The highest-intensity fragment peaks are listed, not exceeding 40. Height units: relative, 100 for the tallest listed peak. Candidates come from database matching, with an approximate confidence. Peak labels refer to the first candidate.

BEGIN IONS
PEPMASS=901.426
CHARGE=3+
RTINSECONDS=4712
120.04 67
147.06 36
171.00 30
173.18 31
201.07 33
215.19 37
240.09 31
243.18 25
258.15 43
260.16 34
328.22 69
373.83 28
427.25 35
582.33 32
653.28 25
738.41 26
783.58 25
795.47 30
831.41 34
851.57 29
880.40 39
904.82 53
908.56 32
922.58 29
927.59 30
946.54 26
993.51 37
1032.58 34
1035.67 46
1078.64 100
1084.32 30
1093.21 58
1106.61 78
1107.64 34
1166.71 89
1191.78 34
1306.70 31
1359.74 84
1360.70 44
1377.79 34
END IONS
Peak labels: [(120.04, "imm(F)"), (147.06, "y1"), (260.16, "y2"), (1032.58, "b9"), (201.07, "b2"), (173.18, "a2"), (1084.32, "b19++"), (922.58, "y8"), (851.57, "y7"), (738.41, "y6"), (243.18, "y2-NH3")]
Peptide call: LSDIDRDGC(+57.02)LDEDEFALAMYLIK
Posterior probability: 0.90
Matched intensity: 23%
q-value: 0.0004
Order not shown by the fragments: L1-S2, D3-C9, L10-F15, A18-M19, Y20-L21

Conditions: The sample is from Exaiptasia diaphana. Sample conditions: material: host tissue fraction (symbionts removed). Digestion: trypsin. Fragmentation by HCD; spectra measured on Orbitrap Fusion Lumos. The fragment scans are low resolution (about ±0.5 m/z).